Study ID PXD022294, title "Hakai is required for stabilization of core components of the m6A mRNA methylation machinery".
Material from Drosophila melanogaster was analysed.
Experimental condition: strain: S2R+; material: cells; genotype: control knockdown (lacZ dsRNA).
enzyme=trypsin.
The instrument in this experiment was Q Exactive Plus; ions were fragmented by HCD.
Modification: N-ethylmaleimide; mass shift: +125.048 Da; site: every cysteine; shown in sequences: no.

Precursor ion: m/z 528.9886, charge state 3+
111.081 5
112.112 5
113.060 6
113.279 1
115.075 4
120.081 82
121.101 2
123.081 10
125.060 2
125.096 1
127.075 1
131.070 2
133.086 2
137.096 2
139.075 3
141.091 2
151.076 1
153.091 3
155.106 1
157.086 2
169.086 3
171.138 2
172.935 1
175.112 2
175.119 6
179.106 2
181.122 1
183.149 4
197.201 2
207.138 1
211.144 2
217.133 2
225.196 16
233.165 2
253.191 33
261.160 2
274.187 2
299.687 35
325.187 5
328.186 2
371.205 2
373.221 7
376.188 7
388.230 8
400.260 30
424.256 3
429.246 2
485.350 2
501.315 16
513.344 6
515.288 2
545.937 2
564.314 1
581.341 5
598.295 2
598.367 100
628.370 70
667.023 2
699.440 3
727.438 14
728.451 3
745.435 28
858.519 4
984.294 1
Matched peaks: y5 598.367; Imm-F 120.081; b5 628.370; y5^2+ 299.687; b2 253.191; b3 400.260; y6 745.435; y4 501.315; a2 225.196; b6 727.438; y3 388.230; y6^2+ 373.221; int(FLD) 376.188; y1 175.119; b4 513.344; a1 112.112; y5-17 581.341; int(PLN) 325.187; int(PL-28) 183.149; y7 858.519; int(PLNV) 424.256; a6 699.440; int(LF-28) 233.165; a4 485.350; int(PL) 211.144; y3-17 371.205; y2 274.187; int(LF) 261.160; int(LDV) 328.186
Plausible peptides: {"[+26.0157]-ILFLDVLFPLNVR": "probable, 90%"}
Monoisotopic mass: 1583.9439 Da; Precursor error: +0.0 ppm; Bond coverage: 11 of 12; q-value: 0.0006; Source protein: UDP-glucose:glycoprotein glucosyltransferase (Uggt, Q09332); Position in protein: 1324-1336; Taxon: Drosophila melanogaster; Precursor neutral mass: 1583.944 Da